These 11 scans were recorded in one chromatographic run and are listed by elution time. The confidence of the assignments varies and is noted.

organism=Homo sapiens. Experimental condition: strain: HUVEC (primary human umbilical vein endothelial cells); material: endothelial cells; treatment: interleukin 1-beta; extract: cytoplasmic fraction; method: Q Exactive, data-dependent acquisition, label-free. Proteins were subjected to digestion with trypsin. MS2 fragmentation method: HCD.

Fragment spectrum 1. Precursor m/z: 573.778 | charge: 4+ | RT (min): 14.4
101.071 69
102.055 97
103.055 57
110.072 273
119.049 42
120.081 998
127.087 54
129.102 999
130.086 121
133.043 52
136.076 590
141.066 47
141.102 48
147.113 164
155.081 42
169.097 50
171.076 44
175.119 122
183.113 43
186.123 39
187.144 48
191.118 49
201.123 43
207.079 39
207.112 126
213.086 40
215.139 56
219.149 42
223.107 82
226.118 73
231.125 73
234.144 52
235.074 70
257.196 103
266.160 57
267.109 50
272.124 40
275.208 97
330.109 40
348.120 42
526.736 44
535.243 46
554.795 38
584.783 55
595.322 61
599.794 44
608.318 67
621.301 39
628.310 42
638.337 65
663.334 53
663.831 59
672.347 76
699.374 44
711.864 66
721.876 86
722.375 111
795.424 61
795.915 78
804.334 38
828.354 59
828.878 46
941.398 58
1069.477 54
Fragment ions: y1-H2O = 129.10, immonium F = 120.08, immonium Y = 136.08, immonium H = 110.07, y1 = 147.11, y1-NH3 = 130.09, y11²⁺+i = 722.38, y2-H2O = 257.20, immonium E = 102.06, y2 = 275.21, y11²⁺ = 721.88, y10²⁺ = 672.35, b2 = 235.07, immonium Q = 101.07, y9²⁺ = 608.32, y12²⁺ = 795.42, y10-NH3²⁺ = 663.83, internal HK = 266.16, y10-H2O²⁺ = 663.33, immonium C(cam) = 133.04, internal EH = 267.11, b2-CH4SO = 171.08, a2 = 207.08
Possible sequences:
1. M[Oxidation]SSYAFFVQTC[Carbamidomethyl]REEHKKK	high, 90%
Modified residues: oxidation on M1 and carbamidomethylation on C11 | Precursor neutral mass: 2291.083 Da

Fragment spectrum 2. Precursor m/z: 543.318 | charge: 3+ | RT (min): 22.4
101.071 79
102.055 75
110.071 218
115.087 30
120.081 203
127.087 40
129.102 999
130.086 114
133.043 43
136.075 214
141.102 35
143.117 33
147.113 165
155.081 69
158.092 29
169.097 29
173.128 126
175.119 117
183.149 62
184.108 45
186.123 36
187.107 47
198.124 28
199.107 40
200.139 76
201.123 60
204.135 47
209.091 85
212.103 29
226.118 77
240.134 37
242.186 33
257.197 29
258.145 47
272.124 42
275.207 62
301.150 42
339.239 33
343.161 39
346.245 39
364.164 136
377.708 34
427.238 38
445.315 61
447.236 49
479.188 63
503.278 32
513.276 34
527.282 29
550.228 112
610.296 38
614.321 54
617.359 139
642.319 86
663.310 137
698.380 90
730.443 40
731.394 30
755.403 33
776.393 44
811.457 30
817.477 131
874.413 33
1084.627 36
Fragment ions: y1-H2O = 129.10, y1 = 147.11, y6 = 617.36, y8 = 817.48, y1-NH3 = 130.09, b7 = 698.38, y2 = 275.21, y4 = 445.32, y7 = 730.44, y3 = 346.25, y11 = 1084.63, b2 = 242.19, b8 = 811.46, b5-NH3 = 527.28, y2-H2O = 257.20
Possible sequences:
1. IKSTNPGISIGDVAKK	very high, 99%
Modified residues: none | Precursor neutral mass: 1626.932 Da

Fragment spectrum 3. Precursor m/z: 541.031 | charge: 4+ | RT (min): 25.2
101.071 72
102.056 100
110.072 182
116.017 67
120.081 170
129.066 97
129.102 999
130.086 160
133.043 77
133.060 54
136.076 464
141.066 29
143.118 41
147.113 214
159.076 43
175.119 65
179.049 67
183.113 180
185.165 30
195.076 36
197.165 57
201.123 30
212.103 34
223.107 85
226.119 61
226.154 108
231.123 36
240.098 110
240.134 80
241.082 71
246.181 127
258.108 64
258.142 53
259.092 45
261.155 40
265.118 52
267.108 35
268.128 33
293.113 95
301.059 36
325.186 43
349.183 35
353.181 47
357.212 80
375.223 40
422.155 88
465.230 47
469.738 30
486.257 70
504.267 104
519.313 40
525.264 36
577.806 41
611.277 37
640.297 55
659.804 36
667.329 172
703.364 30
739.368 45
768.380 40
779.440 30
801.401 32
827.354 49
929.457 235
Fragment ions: y1-H2O = 129.10, immonium Y = 136.08, y1 = 147.11, immonium H = 110.07, y5 = 667.33, y1-NH3 = 130.09, y2 = 246.18, y4 = 504.27, immonium E = 102.06, internal YEE = 422.16, y3-H2O = 357.21, immonium C(cam) = 133.04, y4-H2O = 486.26, y6 = 827.35, y3 = 375.22
Possible sequences:
1. KLTGIKHELQ[Deamidated]ANC[Carbamidomethyl]YEEVK	low, 50%
2. KLTGIKHELQAN[Deamidated]C[Carbamidomethyl]YEEVK	very low, 35%
The doubt is over which residue is modified.
Precursor neutral mass: 2160.095 Da

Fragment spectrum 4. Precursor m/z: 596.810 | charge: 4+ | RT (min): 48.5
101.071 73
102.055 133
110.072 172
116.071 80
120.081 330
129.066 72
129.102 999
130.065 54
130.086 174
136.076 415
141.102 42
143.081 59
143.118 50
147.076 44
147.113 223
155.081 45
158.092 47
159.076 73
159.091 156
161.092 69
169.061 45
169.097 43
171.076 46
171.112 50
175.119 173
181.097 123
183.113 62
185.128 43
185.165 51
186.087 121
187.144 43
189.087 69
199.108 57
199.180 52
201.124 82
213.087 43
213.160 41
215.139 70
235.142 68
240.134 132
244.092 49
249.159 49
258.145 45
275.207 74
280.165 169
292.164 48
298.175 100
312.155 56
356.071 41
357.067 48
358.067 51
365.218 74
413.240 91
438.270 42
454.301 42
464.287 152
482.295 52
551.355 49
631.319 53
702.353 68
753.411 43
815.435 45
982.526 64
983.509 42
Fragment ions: y1-H2O = 129.10, immonium Y = 136.08, y1 = 147.11, y1-NH3 = 130.09, immonium W = 159.09, immonium E = 102.06, y2 = 275.21, immonium Q = 101.07, b2 = 189.09, a2 = 161.09, y8 = 982.53, y4 = 551.36, b2-H2O = 171.08, y6 = 753.41, y3 = 438.27
Possible sequences:
1. TSEKLGEWNEKVTQSDLYKK isolated at M+1	high, 90%
Modified residues: none | Precursor neutral mass: 2383.211 Da (M+1 peak)

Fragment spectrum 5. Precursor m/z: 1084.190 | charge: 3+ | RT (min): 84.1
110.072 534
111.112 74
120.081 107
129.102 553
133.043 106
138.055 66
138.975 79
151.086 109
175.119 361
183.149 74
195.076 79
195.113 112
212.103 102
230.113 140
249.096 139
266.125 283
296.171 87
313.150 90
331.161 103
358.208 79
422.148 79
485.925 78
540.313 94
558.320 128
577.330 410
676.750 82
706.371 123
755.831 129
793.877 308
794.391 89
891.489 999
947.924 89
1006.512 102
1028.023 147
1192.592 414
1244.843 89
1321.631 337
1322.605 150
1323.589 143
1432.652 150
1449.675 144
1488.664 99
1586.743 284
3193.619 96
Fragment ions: y8 = 891.49, immonium H = 110.07, y10 = 1192.59, y5 = 577.33, y1 = 175.12, y11 = 1321.63, y13²⁺ = 793.88, y13 = 1586.74, internal QH = 266.13, y12-NH3 = 1432.65, y18²⁺ = 1028.02, y12 = 1449.68, b12 = 1323.59, internal TQ = 230.11, b5 = 558.32, y6 = 706.37, immonium F = 120.08, immonium C(cam) = 133.04, internal TQT = 331.16, internal TQ-H2O = 212.10, y9 = 1006.51, b5-H2O = 540.31, internal TQT-H2O = 313.15, b3 = 358.21, internal C[Carbamidomethyl]NF = 422.15
Possible sequences:
1. KTQTVC[Carbamidomethyl]NFTDGALVQHQEWDGKESTITR isolated at M+1	high, 90%
Modified residues: carbamidomethylation on C6 | Precursor neutral mass: 3249.548 Da (M+1 peak)

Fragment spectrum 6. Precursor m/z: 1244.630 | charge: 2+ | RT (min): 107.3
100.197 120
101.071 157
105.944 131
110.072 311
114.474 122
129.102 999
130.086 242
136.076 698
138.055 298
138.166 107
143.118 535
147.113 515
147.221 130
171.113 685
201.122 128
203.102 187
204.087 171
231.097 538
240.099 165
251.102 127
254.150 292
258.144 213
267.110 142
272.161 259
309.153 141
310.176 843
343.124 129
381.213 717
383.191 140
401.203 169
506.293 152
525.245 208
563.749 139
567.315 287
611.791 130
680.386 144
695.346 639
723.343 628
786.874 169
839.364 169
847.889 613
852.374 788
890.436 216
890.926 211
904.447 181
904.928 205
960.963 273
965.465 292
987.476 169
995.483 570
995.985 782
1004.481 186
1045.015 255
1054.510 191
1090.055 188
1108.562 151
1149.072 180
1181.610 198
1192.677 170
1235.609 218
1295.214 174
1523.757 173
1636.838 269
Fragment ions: y1-H2O = 129.10, y2 = 310.18, b8 = 852.37, b18-NH3²⁺ = 995.99, y3 = 381.21, immonium Y = 136.08, b2 = 171.11, a7 = 695.35, b7 = 723.34, b15²⁺ = 847.89, b18-H2O²⁺ = 995.48, internal TE = 231.10, a2 = 143.12, y1 = 147.11, immonium H = 110.07, b3-H2O = 254.15, b9 = 965.47, y5 = 567.32, b17²⁺ = 960.96, b3 = 272.16, b19-H2O²⁺ = 1045.02, y1-NH3 = 130.09, prec-NH3²⁺ = 1235.61, internal SVA = 258.14, internal TE-CO = 203.10, b18²⁺ = 1004.48, y10 = 1192.68, b4 = 401.20, immonium Q = 101.07, y19²⁺ = 1108.56, internal HE = 267.11, b4-H2O = 383.19, internal VT = 201.12
Possible sequences:
1. AVTEQGHELSNEERNLLSVAYK isolated at M+1	high, 90%
Modified residues: none | Precursor neutral mass: 2487.245 Da (M+1 peak)

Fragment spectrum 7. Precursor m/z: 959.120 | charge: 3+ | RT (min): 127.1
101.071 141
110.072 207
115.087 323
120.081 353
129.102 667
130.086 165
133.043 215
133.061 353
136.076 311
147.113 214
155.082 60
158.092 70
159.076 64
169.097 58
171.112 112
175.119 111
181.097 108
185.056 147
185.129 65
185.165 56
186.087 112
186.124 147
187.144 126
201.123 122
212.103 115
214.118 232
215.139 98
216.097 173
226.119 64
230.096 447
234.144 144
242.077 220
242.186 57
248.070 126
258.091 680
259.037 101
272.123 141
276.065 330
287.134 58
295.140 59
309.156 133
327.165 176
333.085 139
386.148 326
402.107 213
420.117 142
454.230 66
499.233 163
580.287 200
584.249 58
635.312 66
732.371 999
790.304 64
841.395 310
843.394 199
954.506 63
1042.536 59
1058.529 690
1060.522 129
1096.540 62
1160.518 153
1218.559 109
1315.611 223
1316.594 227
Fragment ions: y6 = 732.37, y9 = 1058.53, y1-H2O = 129.10, b2 = 276.07, internal QPC[Carbamidomethyl] = 386.15, y11 = 1315.61, immonium C(cam) = 133.04, y1 = 147.11, b4-H2O = 402.11, y7-NH3 = 843.39, internal PTQ = 327.17, y1-NH3 = 130.09, internal PC[Carbamidomethyl]QL = 499.23, b11 = 1160.52, y2 = 234.14, b4 = 420.12, immonium Q = 101.07, internal VDG = 272.12, b3 = 333.09, y5-H2O²⁺ = 309.16, a2 = 248.07, y10 = 1218.56, y5 = 635.31, b8 = 790.30, internal PC[Carbamidomethyl]PTQ = 584.25
Possible sequences:
1. DC[Carbamidomethyl]GSVDGVIKEVNVSPC[Carbamidomethyl]PTQPC[Carbamidomethyl]QLSK isolated at M+1	high, 85%
Modified residues: carbamidomethylation on C2, carbamidomethylation on C17 and carbamidomethylation on C22 | Precursor neutral mass: 2874.338 Da (M+1 peak)

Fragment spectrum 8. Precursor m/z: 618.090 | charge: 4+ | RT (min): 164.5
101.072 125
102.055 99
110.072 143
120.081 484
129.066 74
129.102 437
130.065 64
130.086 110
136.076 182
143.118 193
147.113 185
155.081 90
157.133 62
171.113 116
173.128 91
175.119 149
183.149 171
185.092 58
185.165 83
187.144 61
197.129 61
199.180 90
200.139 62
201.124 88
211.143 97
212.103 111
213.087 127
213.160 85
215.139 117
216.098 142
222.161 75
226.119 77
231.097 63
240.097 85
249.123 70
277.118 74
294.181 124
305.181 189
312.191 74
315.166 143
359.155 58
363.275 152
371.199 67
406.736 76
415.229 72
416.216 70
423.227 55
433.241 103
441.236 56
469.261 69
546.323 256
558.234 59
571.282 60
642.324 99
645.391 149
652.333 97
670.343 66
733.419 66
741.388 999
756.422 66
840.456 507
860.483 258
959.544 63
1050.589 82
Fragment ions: b7 = 741.39, b8 = 840.46, y1-H2O = 129.10, y8 = 860.48, y5 = 546.32, a2 = 143.12, y3 = 305.18, y1 = 147.11, internal PL-CO = 183.15, y6 = 645.39, internal VSQ = 315.17, internal SQ = 216.10, internal TE-H2O = 213.09, immonium Q = 101.07, internal PLT-H2O = 294.18, internal LT = 215.14, b2 = 171.11, y1-NH3 = 130.09, y4 = 433.24, immonium E = 102.06, internal PL = 211.14, y2-NH3 = 201.12, internal VL = 213.16, internal VL-CO = 185.17, b10 = 1050.59, internal PLT = 312.19, y4-H2O = 415.23, y4-NH3 = 416.22, b9²⁺ = 469.26, b7²⁺ = 371.20, y7-NH3 = 756.42, internal PLTEQT = 670.34, y9 = 959.54, internal TE = 231.10, y2-H2O = 200.14, internal VP = 197.13, internal LT-CO = 187.14, internal TEQ = 359.16, internal PLTE = 441.24
Possible sequences:
1. VALRGEDVPLTEQTVSQVLQSAK isolated at M+1	high, 90%
Modified residues: none | Precursor neutral mass: 2468.331 Da (M+1 peak)

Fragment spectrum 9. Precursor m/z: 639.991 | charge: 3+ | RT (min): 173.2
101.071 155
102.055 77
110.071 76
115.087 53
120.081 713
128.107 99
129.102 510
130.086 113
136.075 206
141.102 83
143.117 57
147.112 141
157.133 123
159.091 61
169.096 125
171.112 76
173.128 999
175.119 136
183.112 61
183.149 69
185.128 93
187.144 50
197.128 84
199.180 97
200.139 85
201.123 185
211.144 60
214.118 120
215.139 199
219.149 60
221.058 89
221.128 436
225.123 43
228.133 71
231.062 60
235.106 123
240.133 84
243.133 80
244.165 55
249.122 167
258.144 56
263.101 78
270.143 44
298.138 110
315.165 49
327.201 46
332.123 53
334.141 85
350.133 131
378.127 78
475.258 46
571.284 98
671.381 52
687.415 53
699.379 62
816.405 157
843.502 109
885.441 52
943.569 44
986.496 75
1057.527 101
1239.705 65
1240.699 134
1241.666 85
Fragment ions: a2 = 173.13, immonium F = 120.08, y1-H2O = 129.10, immonium Y = 136.08, b2 = 201.12, y4-NH3²⁺ = 249.12, y1 = 147.11, y1-NH3 = 130.09, b3-H2O = 298.14, y10 = 1057.53, y5 = 571.28, internal DN[Deamidated]F = 378.13, immonium E = 102.06, y9 = 986.50, y6 = 699.38, b2-H2O = 183.11, y8 = 885.44, internal GEK = 315.17
Possible sequences:
1. TVDN[Deamidated]FVALATGEKGFGYK	high, 90%
Modified residues: deamidation on N4 | Precursor neutral mass: 1916.951 Da

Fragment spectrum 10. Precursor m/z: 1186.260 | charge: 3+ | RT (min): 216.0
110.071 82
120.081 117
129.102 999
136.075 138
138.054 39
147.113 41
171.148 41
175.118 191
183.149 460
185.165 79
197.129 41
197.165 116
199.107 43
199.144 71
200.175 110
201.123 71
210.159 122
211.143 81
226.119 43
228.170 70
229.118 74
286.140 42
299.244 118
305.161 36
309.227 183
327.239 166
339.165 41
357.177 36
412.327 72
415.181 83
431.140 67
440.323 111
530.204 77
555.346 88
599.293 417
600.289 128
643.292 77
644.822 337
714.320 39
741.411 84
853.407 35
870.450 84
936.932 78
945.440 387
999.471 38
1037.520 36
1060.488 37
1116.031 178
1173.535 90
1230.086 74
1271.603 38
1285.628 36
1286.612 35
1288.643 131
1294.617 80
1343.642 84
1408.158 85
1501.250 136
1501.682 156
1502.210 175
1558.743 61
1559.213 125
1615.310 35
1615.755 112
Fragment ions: y4 = 599.29, y16²⁺ = 945.44, y10²⁺ = 644.82, y1 = 175.12, b3-H2O = 309.23, y19²⁺ = 1116.03, b3 = 327.24, y26²⁺ = 1501.68, immonium Y = 136.08, y10 = 1288.64, y27²⁺ = 1559.21, b2-H2O = 210.16, a3 = 299.24, immonium F = 120.08, y28²⁺ = 1615.76, b4 = 440.32, a2 = 200.18, y20²⁺ = 1173.54, b5 = 555.35, b8 = 870.45, b7 = 741.41, internal LDGE = 415.18, b2-NH3 = 211.14, y22²⁺ = 1294.62, y16-NH3²⁺ = 936.93, y21²⁺ = 1230.09, internal LD = 229.12, a4 = 412.33, internal VV = 199.14, internal LD-CO = 201.12, b2 = 228.17, internal DGEE = 431.14, internal LDG = 286.14, internal VV-CO = 171.15, y5 = 714.32, y10-NH3 = 1271.60, y8-NH3 = 1037.52, y2-NH3 = 305.16
Possible sequences:
1. KVVLDGEEVQ[Deamidated]IDILDTAGQEDYAAIRDNYFR	low, 50%
2. KVVLDGEEVQIDILDTAGQEDYAAIRDNYFR isolated at M+1	low, 40%
The extra dalton could be deamidation or an isotope peak.
Precursor neutral mass: 3555.758 Da

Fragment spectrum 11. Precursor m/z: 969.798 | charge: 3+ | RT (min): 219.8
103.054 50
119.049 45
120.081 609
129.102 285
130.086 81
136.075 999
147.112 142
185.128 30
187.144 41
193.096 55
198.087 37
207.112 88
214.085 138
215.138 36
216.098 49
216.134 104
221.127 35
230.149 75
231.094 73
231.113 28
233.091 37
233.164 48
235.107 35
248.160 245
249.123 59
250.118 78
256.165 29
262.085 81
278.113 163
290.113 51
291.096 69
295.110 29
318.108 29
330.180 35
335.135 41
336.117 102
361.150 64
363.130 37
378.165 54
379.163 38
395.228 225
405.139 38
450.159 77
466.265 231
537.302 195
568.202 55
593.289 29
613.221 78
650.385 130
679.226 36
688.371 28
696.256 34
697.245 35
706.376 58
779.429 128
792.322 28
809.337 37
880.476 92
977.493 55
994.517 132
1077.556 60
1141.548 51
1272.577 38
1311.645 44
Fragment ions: immonium Y = 136.08, immonium F = 120.08, y1-H2O = 129.10, y2 = 248.16, y4 = 466.27, y3 = 395.23, y5 = 537.30, internal YN = 278.11, y1 = 147.11, y9 = 994.52, y6 = 650.39, y7 = 779.43, internal SK = 216.13, b3 = 336.12, y8 = 880.48, internal SF-CO = 207.11, internal M[Oxidation]N = 262.09, y1-NH3 = 130.09, b5 = 613.22, internal YN-CO = 250.12, b4 = 450.16, y2-H2O = 230.15, internal NYT-H2O = 361.15, y10-CH4SO = 1077.56, internal FT = 249.12, y9-NH3 = 977.49, internal TEF = 378.17, y10 = 1141.55, internal NT = 216.10, internal TL-CO = 187.14, internal GYN = 335.14, internal NYT = 379.16, b11 = 1272.58, internal M[Oxidation]NT = 363.13, internal NT-H2O = 198.09, b7-H2O = 809.34, internal TL = 215.14, internal SF = 235.11, internal FT-CO = 221.13, b6-NH3 = 697.25, b6-H2O = 696.26, internal LA = 185.13, b3-H2O = 318.11, internal FM[Oxidation] = 295.11, internal LAA = 256.17, internal FT-H2O = 231.11
Possible sequences:
1. DGYNYTLSKTEFLSFM[Oxidation]NTELAAFTK	very high, 99%
Modified residues: oxidation on M16 | Precursor neutral mass: 2906.372 Da